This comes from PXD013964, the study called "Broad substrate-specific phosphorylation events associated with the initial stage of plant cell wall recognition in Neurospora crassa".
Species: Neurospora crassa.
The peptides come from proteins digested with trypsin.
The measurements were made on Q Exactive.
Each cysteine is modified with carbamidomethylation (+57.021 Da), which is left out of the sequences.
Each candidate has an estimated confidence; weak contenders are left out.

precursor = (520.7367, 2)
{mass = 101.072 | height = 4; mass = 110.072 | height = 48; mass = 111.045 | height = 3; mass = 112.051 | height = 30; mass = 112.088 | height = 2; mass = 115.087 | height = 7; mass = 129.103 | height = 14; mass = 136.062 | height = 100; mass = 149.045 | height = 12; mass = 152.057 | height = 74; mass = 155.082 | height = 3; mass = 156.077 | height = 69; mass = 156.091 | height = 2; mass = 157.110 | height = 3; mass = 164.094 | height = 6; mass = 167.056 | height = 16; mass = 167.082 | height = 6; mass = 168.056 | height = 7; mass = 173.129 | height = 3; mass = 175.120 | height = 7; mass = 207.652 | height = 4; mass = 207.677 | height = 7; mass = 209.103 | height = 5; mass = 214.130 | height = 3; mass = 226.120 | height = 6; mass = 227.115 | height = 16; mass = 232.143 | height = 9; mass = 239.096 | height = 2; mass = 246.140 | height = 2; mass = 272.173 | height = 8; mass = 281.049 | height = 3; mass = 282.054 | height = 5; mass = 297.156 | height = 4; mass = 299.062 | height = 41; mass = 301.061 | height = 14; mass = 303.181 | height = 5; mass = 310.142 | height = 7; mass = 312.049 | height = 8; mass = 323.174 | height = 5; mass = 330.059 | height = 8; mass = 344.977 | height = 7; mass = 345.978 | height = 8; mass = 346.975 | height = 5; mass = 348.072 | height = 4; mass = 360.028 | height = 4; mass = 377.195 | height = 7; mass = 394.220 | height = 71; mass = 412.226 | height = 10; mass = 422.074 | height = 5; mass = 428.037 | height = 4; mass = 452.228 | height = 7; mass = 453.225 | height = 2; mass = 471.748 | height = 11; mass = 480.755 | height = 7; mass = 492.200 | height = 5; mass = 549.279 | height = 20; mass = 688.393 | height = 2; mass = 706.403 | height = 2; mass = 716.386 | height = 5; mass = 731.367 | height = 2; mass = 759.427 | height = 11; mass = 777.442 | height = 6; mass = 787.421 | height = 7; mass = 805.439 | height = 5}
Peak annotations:
101.072,immonium Q
110.072,immonium H
112.088,immonium R-NH3
156.077,y1
209.103,y2-H2O
214.130,b2
227.115,y2
246.140,b5-H3PO4++
297.156,int. PQA
323.174,int. PPQ
394.220,b4-H3PO4
452.228,y4
471.748,parent-H3PO4++
492.200,b4
549.279,y5
716.386,b7-H3PO4
787.421,b8-H3PO4
Possible sequences:
#1 RGPT(+79.97)PPQAH	99%
Modifications: phosphorylation on T4 | Cleavages seen: 5 of 8 | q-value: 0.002 | Species: Neurospora crassa | Neutral mass: 1039.459 Da | Peptide ends: one end was not made by the enzyme | Residues whose order the peaks leave open: R1-G2, P3-T4, P6-Q7